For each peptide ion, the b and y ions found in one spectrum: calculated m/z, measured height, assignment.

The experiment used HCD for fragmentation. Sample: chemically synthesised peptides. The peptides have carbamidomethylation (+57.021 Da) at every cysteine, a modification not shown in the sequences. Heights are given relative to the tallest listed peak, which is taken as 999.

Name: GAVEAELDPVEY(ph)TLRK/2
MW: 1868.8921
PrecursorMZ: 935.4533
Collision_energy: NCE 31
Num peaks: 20
147.113 40 y1
228.134 150 b3
357.177 110 b4
428.214 110 b5
517.346 20 y4
543.273 110 y8^2
557.257 120 b6
657.329 40 y10^2
670.341 30 b7
757.369 100 y12^2
760.375 100 y5
785.368 20 b8
821.890 30 y13^2
871.424 30 y14^2
889.418 100 y6
1085.539 999 y8
1200.566 330 y9
1313.650 180 y10
1442.693 80 y11
1513.730 70 y12

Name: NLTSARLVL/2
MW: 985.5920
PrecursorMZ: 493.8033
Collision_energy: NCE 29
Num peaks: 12
132.102 80 y1
228.134 220 b2
231.170 20 y2
322.180 30 b6^2
329.182 50 b3
428.256 20 b8^2
571.393 60 y5
643.352 30 b6
658.425 320 y6
756.436 70 b7
759.472 999 y7
855.505 30 b8

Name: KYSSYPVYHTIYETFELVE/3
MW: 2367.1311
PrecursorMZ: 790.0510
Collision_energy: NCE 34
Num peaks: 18
148.060 999 y1
247.129 840 y2
292.166 125 b2
360.213 45 y3
563.272 114 b9^2
613.796 216 b10^2
629.293 227 b5
670.338 204 b11^2
751.869 216 b12^2
816.391 488 b13^2
825.414 114 b7
866.914 613 b14^2
940.449 307 b15^2
988.477 91 b8
1004.970 670 b16^2
1061.512 91 b17^2
1339.668 79 b11
1380.668 45 y11

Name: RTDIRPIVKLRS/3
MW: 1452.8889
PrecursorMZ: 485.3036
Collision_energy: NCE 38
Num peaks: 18
106.050 50 y1
258.156 20 b2
262.151 20 y2
321.688 170 b5^2
373.183 999 b3
375.235 30 y3
406.771 110 y7^2
484.822 60 y8^2
486.267 80 b4
503.330 80 y4
540.338 50 b9^2
541.364 979 y9^2
596.880 30 b10^2
598.877 20 y10^2
602.398 150 y5
649.401 40 y11^2
715.482 50 y6
812.535 310 y7

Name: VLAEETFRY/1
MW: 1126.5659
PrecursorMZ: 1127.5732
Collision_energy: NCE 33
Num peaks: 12
213.160 270 b2
284.197 230 b3
338.182 140 y2
413.239 250 b4
485.251 240 y3
542.282 310 b5
586.298 989 y4
643.330 290 b6
715.341 999 y5
915.421 240 y7
946.499 839 b8
1028.505 100 y8

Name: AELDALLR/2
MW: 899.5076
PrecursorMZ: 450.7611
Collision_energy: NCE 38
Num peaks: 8
175.119 490 y1
201.087 599 b2
288.203 190 y2
401.287 160 y3
472.324 999 y4
587.351 859 y5
700.435 769 y6
829.478 60 y7

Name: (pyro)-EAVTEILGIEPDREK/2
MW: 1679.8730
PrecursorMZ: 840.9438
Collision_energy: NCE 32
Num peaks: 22
147.113 20 y1
282.145 80 b3
383.193 300 b4
432.257 170 y3
472.246 20 y8^2
512.235 519 b5
528.788 50 y9^2
547.283 10 y4
585.330 50 y10^2
625.319 250 b6
644.336 430 y5
649.851 30 y11^2
700.375 60 y12^2
738.403 60 b7
773.379 370 y6
795.425 70 b8
886.463 130 y7
943.484 999 y8
1056.568 719 y9
1169.652 190 y10
1298.695 80 y11
1399.743 40 y12